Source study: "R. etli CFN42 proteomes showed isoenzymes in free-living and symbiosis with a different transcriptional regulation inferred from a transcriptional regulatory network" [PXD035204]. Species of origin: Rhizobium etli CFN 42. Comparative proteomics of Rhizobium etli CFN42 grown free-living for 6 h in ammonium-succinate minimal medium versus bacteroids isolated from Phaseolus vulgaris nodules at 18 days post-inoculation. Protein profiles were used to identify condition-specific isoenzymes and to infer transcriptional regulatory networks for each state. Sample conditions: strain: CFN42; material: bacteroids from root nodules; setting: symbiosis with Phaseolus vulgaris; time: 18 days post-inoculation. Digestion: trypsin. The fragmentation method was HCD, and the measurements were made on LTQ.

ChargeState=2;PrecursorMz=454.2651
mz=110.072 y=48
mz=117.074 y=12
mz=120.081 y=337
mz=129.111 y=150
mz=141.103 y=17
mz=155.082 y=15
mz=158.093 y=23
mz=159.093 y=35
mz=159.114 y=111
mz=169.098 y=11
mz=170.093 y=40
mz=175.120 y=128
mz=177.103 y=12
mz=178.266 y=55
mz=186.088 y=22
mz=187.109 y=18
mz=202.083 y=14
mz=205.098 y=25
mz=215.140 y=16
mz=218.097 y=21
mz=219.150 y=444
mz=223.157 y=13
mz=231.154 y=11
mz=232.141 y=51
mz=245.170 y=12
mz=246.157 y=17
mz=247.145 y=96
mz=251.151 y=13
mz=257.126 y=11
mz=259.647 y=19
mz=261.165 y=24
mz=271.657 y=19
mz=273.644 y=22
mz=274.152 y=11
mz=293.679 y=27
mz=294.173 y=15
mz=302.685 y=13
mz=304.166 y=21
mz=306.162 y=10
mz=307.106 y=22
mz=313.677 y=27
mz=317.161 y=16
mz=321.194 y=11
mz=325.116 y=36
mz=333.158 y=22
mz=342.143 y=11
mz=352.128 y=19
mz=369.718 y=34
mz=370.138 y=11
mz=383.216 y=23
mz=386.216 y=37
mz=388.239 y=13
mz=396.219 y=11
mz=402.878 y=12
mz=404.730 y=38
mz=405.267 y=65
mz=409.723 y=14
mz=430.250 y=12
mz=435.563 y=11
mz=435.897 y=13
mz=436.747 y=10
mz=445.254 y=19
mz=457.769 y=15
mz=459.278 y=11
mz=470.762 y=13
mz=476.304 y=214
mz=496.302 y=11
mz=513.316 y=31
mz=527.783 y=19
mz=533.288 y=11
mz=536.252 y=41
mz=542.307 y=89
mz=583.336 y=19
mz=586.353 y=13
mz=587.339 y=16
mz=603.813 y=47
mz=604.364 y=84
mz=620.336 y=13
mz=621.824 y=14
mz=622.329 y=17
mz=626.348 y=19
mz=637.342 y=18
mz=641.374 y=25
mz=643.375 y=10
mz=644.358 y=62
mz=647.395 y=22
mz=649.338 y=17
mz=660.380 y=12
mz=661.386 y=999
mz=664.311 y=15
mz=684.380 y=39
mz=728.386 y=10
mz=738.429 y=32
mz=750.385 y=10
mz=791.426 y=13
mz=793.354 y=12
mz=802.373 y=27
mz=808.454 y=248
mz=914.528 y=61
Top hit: FVGKLGMR
Conf.: weak, 55%
Could also be: VFGKLGMR (very weak, 25%)
Ions assigned under the best match:
661.386,y6
219.150,a2
120.081,imm. F
175.120,y1
247.145,b2
604.364,y5
644.358,y6-NH3
158.093,y1-NH3
304.166,b3
587.339,y5-NH3
294.173,y5-NH3 2+
302.685,y5 2+
430.250,int(KLGM)
306.162,y2